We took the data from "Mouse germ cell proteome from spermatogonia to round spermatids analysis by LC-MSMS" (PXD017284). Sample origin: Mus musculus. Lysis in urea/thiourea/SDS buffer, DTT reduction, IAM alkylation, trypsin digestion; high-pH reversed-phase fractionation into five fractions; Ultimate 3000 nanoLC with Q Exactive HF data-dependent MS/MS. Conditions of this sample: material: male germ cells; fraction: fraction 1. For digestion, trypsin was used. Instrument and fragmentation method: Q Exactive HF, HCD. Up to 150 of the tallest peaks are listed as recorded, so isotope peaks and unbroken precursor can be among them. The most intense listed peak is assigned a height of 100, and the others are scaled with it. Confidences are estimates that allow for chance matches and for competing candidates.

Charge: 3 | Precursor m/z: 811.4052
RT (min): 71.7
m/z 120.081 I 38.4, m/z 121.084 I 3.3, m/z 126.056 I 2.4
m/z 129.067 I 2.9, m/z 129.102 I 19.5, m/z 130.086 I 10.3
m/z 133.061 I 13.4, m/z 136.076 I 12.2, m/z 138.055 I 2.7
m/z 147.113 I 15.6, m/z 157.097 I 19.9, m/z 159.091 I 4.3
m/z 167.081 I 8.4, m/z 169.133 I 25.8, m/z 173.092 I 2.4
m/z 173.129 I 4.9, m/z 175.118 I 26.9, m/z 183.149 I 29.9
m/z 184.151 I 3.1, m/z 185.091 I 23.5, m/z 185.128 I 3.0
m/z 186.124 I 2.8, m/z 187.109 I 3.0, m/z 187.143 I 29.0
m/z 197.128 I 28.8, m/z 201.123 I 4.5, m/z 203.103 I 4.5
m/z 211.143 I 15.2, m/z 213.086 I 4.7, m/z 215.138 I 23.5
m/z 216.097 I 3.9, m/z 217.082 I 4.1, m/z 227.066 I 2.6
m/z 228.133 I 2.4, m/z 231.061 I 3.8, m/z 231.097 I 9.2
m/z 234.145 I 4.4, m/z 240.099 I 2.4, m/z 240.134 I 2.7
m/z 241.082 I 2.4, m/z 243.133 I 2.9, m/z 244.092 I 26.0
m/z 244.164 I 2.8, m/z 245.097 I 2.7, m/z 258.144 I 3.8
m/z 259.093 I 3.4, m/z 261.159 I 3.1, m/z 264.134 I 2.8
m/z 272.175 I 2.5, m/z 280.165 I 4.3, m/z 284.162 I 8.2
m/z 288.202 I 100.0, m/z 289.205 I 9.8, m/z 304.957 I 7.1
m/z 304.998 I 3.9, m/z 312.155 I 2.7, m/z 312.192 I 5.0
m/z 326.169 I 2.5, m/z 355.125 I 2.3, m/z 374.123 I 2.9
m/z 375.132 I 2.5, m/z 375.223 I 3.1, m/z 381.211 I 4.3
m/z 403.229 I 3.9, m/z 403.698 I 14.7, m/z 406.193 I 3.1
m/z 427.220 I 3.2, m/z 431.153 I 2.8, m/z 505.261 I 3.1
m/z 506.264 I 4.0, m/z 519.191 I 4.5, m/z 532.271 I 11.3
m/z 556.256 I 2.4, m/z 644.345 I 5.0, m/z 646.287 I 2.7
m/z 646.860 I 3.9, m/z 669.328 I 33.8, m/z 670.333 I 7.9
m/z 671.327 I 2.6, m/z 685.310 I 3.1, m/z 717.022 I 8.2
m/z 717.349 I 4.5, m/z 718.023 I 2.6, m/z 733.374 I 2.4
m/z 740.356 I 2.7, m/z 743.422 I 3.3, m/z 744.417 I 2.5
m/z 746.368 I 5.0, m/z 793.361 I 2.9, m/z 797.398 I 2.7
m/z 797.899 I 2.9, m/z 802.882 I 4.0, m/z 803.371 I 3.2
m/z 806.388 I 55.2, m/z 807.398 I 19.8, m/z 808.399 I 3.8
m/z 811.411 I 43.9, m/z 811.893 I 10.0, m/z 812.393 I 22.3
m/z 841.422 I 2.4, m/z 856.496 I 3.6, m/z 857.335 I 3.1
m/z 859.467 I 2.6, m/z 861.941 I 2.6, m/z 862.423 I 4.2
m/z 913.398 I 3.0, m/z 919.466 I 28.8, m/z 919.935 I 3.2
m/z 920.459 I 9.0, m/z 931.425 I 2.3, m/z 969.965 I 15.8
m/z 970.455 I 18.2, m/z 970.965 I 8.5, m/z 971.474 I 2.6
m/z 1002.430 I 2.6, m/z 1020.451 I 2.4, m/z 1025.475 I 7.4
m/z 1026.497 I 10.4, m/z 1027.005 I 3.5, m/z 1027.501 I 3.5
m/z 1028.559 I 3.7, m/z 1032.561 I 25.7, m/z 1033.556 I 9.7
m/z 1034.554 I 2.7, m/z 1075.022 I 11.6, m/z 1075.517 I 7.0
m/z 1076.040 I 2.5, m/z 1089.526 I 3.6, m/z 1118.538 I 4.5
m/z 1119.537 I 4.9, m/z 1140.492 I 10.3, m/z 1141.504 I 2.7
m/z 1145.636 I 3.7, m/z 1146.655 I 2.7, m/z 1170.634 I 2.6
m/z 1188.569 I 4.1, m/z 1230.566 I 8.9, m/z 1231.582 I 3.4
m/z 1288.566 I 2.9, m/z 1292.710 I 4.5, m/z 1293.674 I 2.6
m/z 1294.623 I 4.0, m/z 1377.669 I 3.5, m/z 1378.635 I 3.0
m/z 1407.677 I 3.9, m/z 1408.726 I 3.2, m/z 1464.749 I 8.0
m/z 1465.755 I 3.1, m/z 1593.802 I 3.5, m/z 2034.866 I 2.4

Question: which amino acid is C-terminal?
That is arginine (R).

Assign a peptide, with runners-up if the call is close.
VPSPLTDEEGDFILIHHEDLR
Posterior probability: 0.99
Other contenders: none found

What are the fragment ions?
175.118 → y1
288.202 → y2
403.229 → y3
532.271 → y4
669.328 → y5
806.388 → y6
403.698 → y6^2
919.466 → y7
1032.561 → y8
1145.636 → y9
1292.710 → y10
646.860 → y10^2
1464.749 → y12
1593.802 → y13
797.398 → y13^2
969.965 → y16^2
1026.497 → y17^2
1075.022 → y18^2
717.022 → y18^3
1118.538 → y19^2
197.128 → b2
284.162 → b3
381.211 → b4
1025.475 → b10
1140.492 → b11
326.169 → y5-H2O^2
169.133 → a2
157.097 → PS-CO internal
167.081 → PS-H2O internal
183.149 → PL-CO internal
185.091 → PS internal
187.143 → LT-CO internal
211.143 → PL internal
215.138 → LT internal
217.082 → TD internal
231.097 → EE-CO internal
241.082 → EE-H2O internal
259.093 → EE internal
261.159 → FI internal
312.192 → PLT internal
427.220 → PLTD internal
519.191 → HHED internal
556.256 → PLTDE internal
120.081 → Imm-F
121.084 → Imm-F+i
184.151 → PL-CO internal+i
289.205 → y2+i
670.333 → y5+i
797.899 → y13^2+i
807.398 → y6+i
808.399 → y6+2i
1027.005 → y17^2+i
1027.501 → y17^2+2i
1033.556 → y8+i
1034.554 → y8+2i
1075.517 → y18^2+i
1141.504 → b11+i
1465.755 → y12+i